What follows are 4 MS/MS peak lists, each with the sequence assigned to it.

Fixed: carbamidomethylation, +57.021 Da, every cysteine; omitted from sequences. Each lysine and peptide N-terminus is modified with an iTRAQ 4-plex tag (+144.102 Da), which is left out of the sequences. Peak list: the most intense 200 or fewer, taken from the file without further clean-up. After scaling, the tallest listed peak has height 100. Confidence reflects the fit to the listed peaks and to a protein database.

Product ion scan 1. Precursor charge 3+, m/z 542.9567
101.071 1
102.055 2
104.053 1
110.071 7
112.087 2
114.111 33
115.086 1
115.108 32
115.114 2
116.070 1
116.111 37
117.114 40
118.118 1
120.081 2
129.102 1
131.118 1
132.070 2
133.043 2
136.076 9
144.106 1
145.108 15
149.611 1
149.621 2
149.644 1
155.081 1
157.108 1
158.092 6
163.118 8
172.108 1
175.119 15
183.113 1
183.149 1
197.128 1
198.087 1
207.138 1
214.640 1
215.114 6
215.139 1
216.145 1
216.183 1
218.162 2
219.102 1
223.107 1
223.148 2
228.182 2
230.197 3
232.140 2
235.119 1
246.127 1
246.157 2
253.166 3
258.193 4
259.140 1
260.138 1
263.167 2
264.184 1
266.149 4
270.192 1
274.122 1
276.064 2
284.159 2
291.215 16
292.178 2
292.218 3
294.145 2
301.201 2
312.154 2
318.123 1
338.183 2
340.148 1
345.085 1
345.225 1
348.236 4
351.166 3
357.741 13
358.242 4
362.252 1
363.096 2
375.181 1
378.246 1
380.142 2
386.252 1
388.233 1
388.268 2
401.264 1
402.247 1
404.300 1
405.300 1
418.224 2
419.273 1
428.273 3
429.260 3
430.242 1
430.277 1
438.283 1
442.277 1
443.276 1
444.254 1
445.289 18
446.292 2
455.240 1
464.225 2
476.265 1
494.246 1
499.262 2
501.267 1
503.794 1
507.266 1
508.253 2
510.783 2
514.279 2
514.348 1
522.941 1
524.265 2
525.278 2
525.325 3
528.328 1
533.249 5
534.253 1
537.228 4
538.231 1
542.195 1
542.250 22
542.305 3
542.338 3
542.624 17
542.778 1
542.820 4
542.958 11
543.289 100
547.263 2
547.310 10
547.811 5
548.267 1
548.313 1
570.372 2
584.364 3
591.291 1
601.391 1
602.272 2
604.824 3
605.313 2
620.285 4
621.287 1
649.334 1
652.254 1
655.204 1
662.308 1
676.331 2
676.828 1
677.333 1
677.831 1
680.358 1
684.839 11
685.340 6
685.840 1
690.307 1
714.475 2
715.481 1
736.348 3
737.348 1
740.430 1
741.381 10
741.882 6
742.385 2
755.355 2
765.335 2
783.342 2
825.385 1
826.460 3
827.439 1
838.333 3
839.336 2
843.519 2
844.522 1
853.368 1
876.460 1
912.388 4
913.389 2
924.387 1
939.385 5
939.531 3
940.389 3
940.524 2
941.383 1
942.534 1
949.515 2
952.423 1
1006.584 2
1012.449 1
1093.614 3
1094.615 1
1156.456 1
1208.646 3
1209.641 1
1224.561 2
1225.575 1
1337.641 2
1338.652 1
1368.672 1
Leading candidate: LCDSYEIRPGK at M+1
Conf.: secure, 99%
Modified residues: only the fixed ones
Precursor neutral mass: 1625.848 Da (M+1 peak)
Annotation: 102.055: E immonium; 112.087: R-NH3 immonium; 114.111: tag reporter; 115.108: tag reporter; 115.114: tag reporter; 116.111: tag reporter; 117.114: tag reporter; 118.118: tag reporter isotope; 133.043: C(cam) immonium; 136.076: Y immonium; 145.108: cleaved tag; 155.081: PG internal; 223.148: y3++; 230.197: a1; 258.193: b1; 270.192: IR internal; 276.064: CD internal; 291.215: y1; 292.218: y1 isotope; 301.201: y4++; 345.085: CDS-H2O internal; 348.236: y2; 357.741: y5++; 358.242: y5++ isotope; 363.096: CDS internal; 418.224: b2; 445.289: y3; 446.292: y3 isotope; 503.794: y7++; 533.249: b3; 534.253: b3 isotope; 542.624: p+++; 542.958: p+++ isotope; 547.310: y8++; 547.811: y8++ isotope; 548.313: y8++ 2nd isotope; 584.364: y4-NH3; 591.291: b8++; 601.391: y4; 602.272: b4-H2O; 604.824: y9++; 620.285: b4; 621.287: b4 isotope; 676.331: y10-NH3++; 676.828: y10-NH3++ isotope; 684.839: y10++; 685.340: y10++ isotope; 685.840: y10++ 2nd isotope; 714.475: y5; 715.481: y5 isotope; 755.355: a5; 765.335: b5-H2O; 783.342: b5; 843.519: y6; 844.522: y6 isotope; 912.388: b6; 913.389: b6 isotope; 1006.584: y7; 1093.614: y8; 1094.615: y8 isotope; 1208.646: y9; 1209.641: y9 isotope; 1368.672: y10

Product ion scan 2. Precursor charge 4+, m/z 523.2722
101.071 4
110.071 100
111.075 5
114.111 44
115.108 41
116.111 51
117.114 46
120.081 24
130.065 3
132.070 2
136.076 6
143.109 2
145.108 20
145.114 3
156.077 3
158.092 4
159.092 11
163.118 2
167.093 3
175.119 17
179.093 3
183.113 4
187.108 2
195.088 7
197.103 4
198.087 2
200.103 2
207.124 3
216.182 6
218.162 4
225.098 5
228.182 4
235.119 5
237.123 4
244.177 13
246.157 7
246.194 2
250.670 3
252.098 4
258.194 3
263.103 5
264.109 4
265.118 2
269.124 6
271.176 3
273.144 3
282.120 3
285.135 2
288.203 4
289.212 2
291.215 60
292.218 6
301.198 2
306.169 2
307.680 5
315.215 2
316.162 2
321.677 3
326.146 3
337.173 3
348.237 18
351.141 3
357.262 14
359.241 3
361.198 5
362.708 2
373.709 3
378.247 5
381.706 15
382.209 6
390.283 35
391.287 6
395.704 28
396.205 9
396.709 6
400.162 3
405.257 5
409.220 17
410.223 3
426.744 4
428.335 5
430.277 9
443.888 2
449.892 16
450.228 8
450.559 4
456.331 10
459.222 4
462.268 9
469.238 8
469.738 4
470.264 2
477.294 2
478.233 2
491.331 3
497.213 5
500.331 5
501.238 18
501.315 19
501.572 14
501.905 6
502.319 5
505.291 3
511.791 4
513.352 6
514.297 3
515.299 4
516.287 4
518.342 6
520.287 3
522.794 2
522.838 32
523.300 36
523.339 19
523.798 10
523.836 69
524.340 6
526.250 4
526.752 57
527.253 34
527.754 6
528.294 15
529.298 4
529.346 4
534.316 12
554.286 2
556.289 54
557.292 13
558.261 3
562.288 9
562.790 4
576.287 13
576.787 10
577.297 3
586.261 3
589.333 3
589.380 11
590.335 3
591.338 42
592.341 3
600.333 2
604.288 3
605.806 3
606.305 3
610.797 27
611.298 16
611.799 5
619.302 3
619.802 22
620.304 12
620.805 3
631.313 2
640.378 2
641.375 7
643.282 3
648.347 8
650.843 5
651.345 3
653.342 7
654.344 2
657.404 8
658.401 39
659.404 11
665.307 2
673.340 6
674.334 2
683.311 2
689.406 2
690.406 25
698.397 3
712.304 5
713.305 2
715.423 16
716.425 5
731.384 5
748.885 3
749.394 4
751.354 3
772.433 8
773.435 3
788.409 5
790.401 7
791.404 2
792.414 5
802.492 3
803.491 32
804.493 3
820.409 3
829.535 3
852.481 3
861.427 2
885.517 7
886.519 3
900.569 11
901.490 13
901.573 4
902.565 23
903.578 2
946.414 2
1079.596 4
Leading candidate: TYFPHFDVSHGS(-18.01)AQVK
Conf.: probable, 90%
Modified residues: dehydration on S12
Precursor neutral mass: 2089.060 Da
Annotation: 101.071: Q immonium; 110.071: H immonium; 111.075: H immonium isotope; 114.111: tag reporter; 115.108: tag reporter; 116.111: tag reporter; 117.114: tag reporter; 120.081: F immonium; 136.076: Y immonium; 145.108: cleaved tag; 167.093: HG-CO internal; 187.108: VS internal; 195.088: HG internal; 197.103: SH-CO internal; 198.087: GS(-18.01)A internal; 200.103: AQ internal; 207.124: PH-CO internal; 218.162: a1; 225.098: SH internal; 235.119: PH internal; 246.157: b1; 263.103: FD internal; 264.109: HGS(-18.01) internal; 269.124: S(-18.01)AQ internal; 282.120: SHG internal; 285.135: HF internal; 291.215: y1; 292.218: y1 isotope; 326.146: GS(-18.01)AQ internal; 351.141: SHGS(-18.01) internal; 390.283: y2; 391.287: y2 isotope; 395.704: b5++; 396.205: b5++ isotope; 396.709: b5++ 2nd isotope; 400.162: HFD internal; 409.220: b2; 410.223: b2 isotope; 426.744: y7++; 459.222: b10+++; 469.238: b6++; 469.738: b6++ isotope; 470.264: y8++; 478.233: b11+++; 497.213: PHFD internal; 500.331: y3-H2O; 501.238: b12+++; 501.315: y3-NH3; 501.572: b12+++ isotope; 501.905: b12+++ 2nd isotope; 502.319: y3-NH3 isotope; 518.342: y3; 526.752: b7++; 527.253: b7++ isotope; 527.754: b7++ 2nd isotope; 528.294: a3; 529.298: a3 isotope; 556.289: b3; 557.292: b3 isotope; 576.287: b8++; 576.787: b8++ isotope; 589.380: y4; 610.797: b9-H2O++; 611.298: b9-H2O++ isotope; 611.799: b9-H2O++ 2nd isotope; 619.802: b9++; 620.304: b9++ isotope; 620.805: b9++ 2nd isotope; 641.375: y5-NH3; 650.843: y11++; 651.345: y11++ isotope; 653.342: b4; 654.344: b4 isotope; 658.401: y5; 659.404: y5 isotope; 683.311: PHFDVS internal; 698.397: y6-NH3; 715.423: y6; 716.425: y6 isotope; 751.354: b12++; 790.401: b5; 791.404: b5 isotope; 852.481: y7

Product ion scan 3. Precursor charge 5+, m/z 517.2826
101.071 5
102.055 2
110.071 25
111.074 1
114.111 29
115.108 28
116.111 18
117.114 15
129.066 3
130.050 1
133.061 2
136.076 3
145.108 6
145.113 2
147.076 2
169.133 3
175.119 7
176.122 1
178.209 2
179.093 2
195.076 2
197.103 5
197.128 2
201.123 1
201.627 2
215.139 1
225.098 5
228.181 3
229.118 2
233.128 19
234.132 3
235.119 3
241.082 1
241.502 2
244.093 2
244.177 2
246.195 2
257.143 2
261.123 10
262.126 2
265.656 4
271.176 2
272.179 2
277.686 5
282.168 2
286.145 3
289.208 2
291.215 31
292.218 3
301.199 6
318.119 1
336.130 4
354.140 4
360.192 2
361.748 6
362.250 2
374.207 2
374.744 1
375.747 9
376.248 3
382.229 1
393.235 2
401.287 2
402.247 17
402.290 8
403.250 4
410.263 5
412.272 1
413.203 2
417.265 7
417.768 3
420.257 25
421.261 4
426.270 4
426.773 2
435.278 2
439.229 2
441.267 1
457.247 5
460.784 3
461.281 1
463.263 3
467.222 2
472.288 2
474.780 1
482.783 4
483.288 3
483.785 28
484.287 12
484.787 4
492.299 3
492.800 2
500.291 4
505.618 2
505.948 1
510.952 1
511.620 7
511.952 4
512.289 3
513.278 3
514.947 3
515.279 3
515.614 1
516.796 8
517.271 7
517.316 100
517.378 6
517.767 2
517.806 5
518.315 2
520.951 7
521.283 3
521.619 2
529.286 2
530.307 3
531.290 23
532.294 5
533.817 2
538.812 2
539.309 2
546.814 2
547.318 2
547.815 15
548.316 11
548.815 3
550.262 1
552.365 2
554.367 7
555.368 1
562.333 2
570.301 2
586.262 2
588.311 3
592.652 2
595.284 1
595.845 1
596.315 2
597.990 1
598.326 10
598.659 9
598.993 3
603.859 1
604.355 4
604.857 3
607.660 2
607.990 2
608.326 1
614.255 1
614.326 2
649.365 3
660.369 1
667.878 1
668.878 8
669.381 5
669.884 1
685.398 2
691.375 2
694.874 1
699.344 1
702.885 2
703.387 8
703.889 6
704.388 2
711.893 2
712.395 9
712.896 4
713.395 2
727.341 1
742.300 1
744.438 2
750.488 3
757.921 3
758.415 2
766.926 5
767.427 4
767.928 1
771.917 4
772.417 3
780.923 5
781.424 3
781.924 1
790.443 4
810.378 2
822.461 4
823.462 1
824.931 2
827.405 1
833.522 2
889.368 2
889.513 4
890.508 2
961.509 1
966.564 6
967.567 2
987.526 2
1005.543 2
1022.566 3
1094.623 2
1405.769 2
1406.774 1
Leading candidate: HKPVTN(+0.98)QIESHPYLTQEK
Conf.: secure, 99%
Modified residues: deamidation on N6
Precursor neutral mass: 2581.377 Da
Annotation: 101.071: Q immonium; 102.055: E immonium; 110.071: H immonium; 111.074: H immonium isotope; 114.111: tag reporter; 115.108: tag reporter; 116.111: tag reporter; 117.114: tag reporter; 136.076: Y immonium; 145.108: cleaved tag; 169.133: PV-CO internal; 197.103: SH-CO internal; 197.128: PV internal; 201.123: VT internal; 201.627: y2-H2O++; 215.139: LT internal; 225.098: SH internal; 233.128: PY-CO internal; 234.132: PY-CO internal isotope; 235.119: HP internal; 244.093: N(+0.98)Q internal; 261.123: PY internal; 262.126: PY internal isotope; 265.656: y3-H2O++; 277.686: b2++; 282.168: b1; 291.215: y1; 292.218: y1 isotope; 336.130: ESH-H2O internal; 354.140: ESH internal; 374.207: PYL internal; 375.747: b4++; 376.248: b4++ isotope; 402.247: y2-H2O; 403.250: y2-H2O isotope; 413.203: PVTN(+0.98) internal; 417.265: b5-H2O++; 417.768: b5-H2O++ isotope; 420.257: y2; 421.261: y2 isotope; 426.270: b5++; 426.773: b5++ isotope; 463.263: y6++; 467.222: IESH internal; 474.780: b6-H2O++; 483.785: b6++; 484.287: b6++ isotope; 484.787: b6++ 2nd isotope; 520.951: b11+++; 521.283: b11+++ isotope; 521.619: b11+++ 2nd isotope; 530.307: y3-H2O; 531.290: y3-NH3; 532.294: y3-NH3 isotope; 538.812: b7-H2O++; 539.309: b7-H2O++ isotope; 547.815: b7++; 548.316: b7++ isotope; 548.815: b7++ 2nd isotope; 554.367: b2; 555.368: b2 isotope; 595.845: b8-NH3++; 604.355: b8++; 604.857: b8++ isotope; 607.660: b13+++; 607.990: b13+++ isotope; 608.326: b13+++ 2nd isotope; 649.365: y4; 660.369: b9-NH3++; 668.878: b9++; 669.381: b9++ isotope; 669.884: b9++ 2nd isotope; 703.387: b10-H2O++; 703.889: b10-H2O++ isotope; 704.388: b10-H2O++ 2nd isotope; 712.395: b10++; 712.896: b10++ isotope; 713.395: b10++ 2nd isotope; 744.438: y5-H2O; 750.488: b4; 771.917: b11-H2O++; 772.417: b11-H2O++ isotope; 780.923: b11++; 781.424: b11++ isotope; 781.924: b11++ 2nd isotope; 833.522: b5-H2O; 966.564: b6; 967.567: b6 isotope; 1005.543: y7-NH3; 1022.566: y7; 1094.623: b7; 1405.769: b10-H2O; 1406.774: b10-H2O isotope

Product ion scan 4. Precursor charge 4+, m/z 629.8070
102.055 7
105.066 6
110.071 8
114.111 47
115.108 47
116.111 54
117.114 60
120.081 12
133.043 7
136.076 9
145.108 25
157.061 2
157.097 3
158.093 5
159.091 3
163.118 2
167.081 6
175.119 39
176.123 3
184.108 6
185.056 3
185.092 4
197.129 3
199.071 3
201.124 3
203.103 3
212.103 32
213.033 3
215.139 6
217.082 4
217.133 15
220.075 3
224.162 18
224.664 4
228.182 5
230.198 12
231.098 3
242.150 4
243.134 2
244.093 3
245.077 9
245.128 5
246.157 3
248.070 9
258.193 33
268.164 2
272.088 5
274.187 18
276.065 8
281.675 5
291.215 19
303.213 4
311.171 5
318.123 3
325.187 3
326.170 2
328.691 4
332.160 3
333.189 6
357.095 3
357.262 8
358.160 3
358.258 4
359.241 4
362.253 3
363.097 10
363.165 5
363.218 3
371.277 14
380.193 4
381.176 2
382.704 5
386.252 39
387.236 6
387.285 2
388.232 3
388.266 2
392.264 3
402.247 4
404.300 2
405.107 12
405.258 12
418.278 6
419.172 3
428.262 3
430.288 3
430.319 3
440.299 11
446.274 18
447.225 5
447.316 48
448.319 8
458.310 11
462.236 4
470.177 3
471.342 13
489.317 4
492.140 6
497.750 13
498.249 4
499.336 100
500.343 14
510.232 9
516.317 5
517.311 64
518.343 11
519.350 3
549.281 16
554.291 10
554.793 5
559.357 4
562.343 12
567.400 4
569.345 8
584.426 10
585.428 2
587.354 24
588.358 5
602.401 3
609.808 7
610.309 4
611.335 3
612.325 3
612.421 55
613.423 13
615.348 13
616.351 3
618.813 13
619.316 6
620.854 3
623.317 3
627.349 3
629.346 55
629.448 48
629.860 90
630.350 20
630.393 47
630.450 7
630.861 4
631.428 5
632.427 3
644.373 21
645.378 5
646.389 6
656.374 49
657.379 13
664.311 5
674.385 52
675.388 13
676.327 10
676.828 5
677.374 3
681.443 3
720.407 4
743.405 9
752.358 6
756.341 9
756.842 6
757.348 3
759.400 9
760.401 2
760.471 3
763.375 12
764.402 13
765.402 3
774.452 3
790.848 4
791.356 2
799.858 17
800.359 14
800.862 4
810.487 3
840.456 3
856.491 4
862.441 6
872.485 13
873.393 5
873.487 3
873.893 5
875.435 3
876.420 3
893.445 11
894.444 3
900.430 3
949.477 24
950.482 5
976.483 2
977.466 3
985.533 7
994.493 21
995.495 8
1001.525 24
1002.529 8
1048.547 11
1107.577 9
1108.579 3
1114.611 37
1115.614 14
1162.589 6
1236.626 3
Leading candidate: LLSESPFSCDELTESDN(+0.98)KR
Conf.: secure, 99%
Modified residues: deamidation on N17
Precursor neutral mass: 2515.199 Da
Annotation: 102.055: E immonium; 114.111: tag reporter; 115.108: tag reporter; 116.111: tag reporter; 117.114: tag reporter; 120.081: F immonium; 133.043: C(cam) immonium; 145.108: cleaved tag; 158.093: y1-NH3; 175.119: y1; 176.123: y1 isotope; 224.162: y2++; 224.664: y2++ isotope; 230.198: a1; 258.193: b1; 281.675: y3++; 332.160: SPF internal; 358.160: DEL internal; 363.097: SCD internal; 371.277: b2; 382.704: y5++; 405.107: CDE internal; 430.288: y2-NH3; 430.319: a3; 440.299: b3-H2O; 447.225: y6++; 447.316: y2; 448.319: y2 isotope; 458.310: b3; 492.140: SCDE internal; 497.750: y7++; 498.249: y7++ isotope; 554.291: y8++; 554.793: y8++ isotope; 559.357: a4; 562.343: y3; 569.345: b4-H2O; 587.354: b4; 588.358: b4 isotope; 609.808: y9-H2O++; 610.309: y9-H2O++ isotope; 618.813: y9++; 619.316: y9++ isotope; 646.389: a5; 656.374: b5-H2O; 657.379: b5-H2O isotope; 674.385: b5; 675.388: b5 isotope; 676.327: y10++; 676.828: y10++ isotope; 677.374: y4; 756.341: y11++; 756.842: y11++ isotope; 757.348: y11++ 2nd isotope; 764.402: y5; 765.402: y5 isotope; 790.848: y12-H2O++; 791.356: y12-H2O++ isotope; 799.858: y12++; 800.359: y12++ isotope; 800.862: y12++ 2nd isotope; 873.393: y13++; 873.893: y13++ isotope; 875.435: y6-H2O; 876.420: y6-NH3; 893.445: y6; 894.444: y6 isotope; 976.483: y7-H2O; 977.466: y7-NH3; 994.493: y7; 995.495: y7 isotope; 1107.577: y8; 1108.579: y8 isotope; 1236.626: y9

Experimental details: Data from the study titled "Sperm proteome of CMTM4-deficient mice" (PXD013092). The sample was prepared from Mus musculus. Conditions of this sample: material: sperm; itraq mix: Cmtm4 knockout and wild type. The protein sample was treated with trypsin for digestion. Acquisition was done on Q Exactive.